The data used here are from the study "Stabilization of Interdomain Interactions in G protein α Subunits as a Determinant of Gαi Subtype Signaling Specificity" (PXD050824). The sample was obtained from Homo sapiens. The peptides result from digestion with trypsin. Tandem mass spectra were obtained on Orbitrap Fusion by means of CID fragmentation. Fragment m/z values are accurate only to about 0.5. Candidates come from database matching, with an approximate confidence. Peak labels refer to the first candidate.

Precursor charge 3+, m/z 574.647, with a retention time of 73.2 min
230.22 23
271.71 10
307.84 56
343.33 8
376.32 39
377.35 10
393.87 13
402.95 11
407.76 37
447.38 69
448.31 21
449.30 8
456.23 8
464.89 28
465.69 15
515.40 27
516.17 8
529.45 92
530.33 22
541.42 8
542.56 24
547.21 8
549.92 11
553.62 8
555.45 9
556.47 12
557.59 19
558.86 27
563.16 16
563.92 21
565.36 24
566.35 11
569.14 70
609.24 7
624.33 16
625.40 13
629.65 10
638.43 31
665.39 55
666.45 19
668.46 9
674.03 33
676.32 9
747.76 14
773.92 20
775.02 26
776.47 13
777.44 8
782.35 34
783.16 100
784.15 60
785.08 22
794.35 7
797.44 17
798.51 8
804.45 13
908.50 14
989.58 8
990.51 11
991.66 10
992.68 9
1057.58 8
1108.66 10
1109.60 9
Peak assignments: b3 2+ = 307.84, b1 = 343.33, y1 = 376.32, y1 13C = 377.35, b5 2+ = 407.76, y2 = 447.38, y2 13C = 448.31, b6 2+ = 464.89, b7 2+ = 529.45, b8-H2O 2+ = 563.92, b9 2+ = 638.43, y4 = 665.39, y4 13C = 666.45, b4-NH3 = 668.46, b10 2+ = 674.03, y5 = 794.35, y6 = 908.50, b7 = 1057.58, y8 = 1108.66
Peptide call: [TMT6plex]-LRDAENESMAK[TMT6plex]
Estimated confidence: 0.99
Other possibilities: none close
Modifications: a TMT 6/10/11-plex tag on the N-terminus and a TMT 6/10/11-plex tag on K11; Formula: C66[13C]8H126N18[15N]2O24S; Intensity explained: 41%; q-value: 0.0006; Protein match: Formin-like protein 1 (FMNL1, O95466); Taxon: Homo sapiens; Precursor neutral mass: 1720.919 Da